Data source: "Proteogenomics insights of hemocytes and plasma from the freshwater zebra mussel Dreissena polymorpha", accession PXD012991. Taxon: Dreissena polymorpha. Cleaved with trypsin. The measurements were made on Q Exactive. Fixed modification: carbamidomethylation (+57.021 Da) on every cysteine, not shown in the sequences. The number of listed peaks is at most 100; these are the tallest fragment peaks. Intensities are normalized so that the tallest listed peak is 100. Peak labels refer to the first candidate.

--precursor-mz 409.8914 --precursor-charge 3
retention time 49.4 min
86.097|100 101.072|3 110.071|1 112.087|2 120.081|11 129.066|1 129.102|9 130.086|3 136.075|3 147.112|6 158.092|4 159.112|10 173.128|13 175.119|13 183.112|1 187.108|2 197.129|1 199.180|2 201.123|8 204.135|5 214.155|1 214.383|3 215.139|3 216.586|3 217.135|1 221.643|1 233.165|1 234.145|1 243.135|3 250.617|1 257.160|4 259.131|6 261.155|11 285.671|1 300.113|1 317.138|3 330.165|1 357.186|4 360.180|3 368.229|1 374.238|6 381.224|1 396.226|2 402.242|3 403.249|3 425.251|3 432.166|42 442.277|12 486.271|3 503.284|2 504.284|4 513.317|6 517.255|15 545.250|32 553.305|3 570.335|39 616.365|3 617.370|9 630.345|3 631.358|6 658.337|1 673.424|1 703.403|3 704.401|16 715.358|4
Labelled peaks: 175.12 (y1 +R), 442.28 (y4 +LT(-18.01)A), 221.64 (y4^2), 513.32 (y5 +A), 257.16 (y5^2), 570.34 (y6 +G), 285.67 (y6^2), 317.14 (b2 +CR), 432.17 (b3 +D), 216.59 (b3^2), 545.25 (b4 +I), 658.34 (b5 +I), 715.36 (b6 +G), 158.09 (y1-NH3), 425.25 (y4-NH3), 553.31 (y6-NH3), 300.11 (b2-NH3), 517.26 (a4), 101.07 (internal-GA-CO), 129.07 (internal-GA), 197.13 (internal-LT(-18.01)), 86.10 (imm(L/I)), 112.09 (imm(R-NH3))
ID: CRDIIGALT(-18.01)AR - probable
Modified residues: dehydration on T9; Chemical formula: C51H90N18O15S; Precursor error: -2.4 ppm; Backbone bonds with an ion: 7 of 10; Observed mass: 1226.652 Da; Residues whose order the peaks leave open: C1-R2, L8-A10